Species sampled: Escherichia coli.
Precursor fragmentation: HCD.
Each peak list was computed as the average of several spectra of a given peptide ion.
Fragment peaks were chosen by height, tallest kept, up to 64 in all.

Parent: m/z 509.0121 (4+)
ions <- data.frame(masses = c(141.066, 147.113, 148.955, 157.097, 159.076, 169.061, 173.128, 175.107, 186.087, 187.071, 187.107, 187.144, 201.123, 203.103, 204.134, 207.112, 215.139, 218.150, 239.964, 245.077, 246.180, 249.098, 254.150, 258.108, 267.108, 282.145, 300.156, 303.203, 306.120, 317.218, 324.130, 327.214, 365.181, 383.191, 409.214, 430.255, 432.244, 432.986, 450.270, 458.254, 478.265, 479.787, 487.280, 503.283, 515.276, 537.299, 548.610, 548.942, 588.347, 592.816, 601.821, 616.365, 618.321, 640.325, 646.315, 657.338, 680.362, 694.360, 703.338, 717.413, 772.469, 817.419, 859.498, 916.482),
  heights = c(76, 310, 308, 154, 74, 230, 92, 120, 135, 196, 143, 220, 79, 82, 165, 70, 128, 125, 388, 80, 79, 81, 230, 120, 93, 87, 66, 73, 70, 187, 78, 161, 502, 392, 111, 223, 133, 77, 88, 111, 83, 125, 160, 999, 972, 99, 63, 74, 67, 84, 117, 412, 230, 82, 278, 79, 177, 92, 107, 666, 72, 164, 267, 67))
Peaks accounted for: y(1) = 147.113, y(2)-NH3 = 187.107, y(2) = 204.134, y(3) = 303.203, b(3) = 327.214, y(8)++ = 430.255, y(4) = 432.244, b(4) = 458.254, y(9)++ = 479.787, a(5) = 487.280, b(5) = 515.276, y(10)++ = 537.299, y(5) = 588.347, y(11)-H2O++ = 592.816, y(11)++ = 601.821, a(6) = 618.321, b(6) = 646.315, y(12)-NH3++ = 657.338, y(13)++ = 694.360, b(7) = 703.338, y(7) = 772.469, y(8) = 859.498
Candidates:
1. RVAMGMGQEDVSALREVGK (99%)
Molecular formula: C83H145N27O28S2 | Calculated mass: 2032.0194 Da | Organism: Escherichia coli | Residues the ladder does not order: R1-A3, A13-L14